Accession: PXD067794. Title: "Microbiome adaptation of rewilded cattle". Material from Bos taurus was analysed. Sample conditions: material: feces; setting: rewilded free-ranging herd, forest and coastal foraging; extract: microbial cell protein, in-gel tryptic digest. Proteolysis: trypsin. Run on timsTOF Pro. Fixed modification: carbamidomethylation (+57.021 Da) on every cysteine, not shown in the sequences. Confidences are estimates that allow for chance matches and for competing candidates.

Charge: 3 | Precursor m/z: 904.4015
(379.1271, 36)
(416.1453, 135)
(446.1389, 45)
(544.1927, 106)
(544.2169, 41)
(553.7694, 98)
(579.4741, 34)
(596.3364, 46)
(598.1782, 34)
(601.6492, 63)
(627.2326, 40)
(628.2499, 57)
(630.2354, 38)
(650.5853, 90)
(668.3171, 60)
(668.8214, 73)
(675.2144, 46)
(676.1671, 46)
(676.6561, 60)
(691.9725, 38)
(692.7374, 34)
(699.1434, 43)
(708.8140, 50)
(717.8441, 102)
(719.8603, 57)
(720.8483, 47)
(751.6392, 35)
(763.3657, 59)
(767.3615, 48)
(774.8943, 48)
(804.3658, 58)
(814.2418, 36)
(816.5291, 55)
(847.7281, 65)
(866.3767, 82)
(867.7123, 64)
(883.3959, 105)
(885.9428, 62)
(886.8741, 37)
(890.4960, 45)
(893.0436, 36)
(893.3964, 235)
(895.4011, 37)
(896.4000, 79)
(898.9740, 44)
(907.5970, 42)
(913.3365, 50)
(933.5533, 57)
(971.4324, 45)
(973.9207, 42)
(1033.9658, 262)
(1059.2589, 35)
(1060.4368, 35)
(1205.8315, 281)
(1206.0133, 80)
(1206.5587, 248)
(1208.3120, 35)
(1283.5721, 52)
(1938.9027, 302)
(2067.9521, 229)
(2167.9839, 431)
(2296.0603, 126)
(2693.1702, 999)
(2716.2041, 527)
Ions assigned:
668.3171: y12^2+
717.8441: y13^2+ +V
1938.9027: y17
1033.9658: y18^2+ +Q
2167.9839: y19 +T
2296.0603: y20 +Q
804.3658: y21^3+ +D
416.1453: b4
544.1927: b5 +Q
973.9207: b17^2+
627.2326: b6-18
668.8214: y12^2+ iso1
Call: NGEDQTQDM[+15.9949]ELVETRPSGDGNFQK
Posterior probability: 90%
Runners-up: none
Formula: C109H171N33O46S
Theoretical neutral mass: 2710.1777 Da
Mass error: +1.8 ppm
Share of listed intensity explained: 26%
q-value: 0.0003
Observed mass: 2710.183 Da
Residues whose order the peaks leave open: N1-E3, D8-L11, E13-S17, G18-K24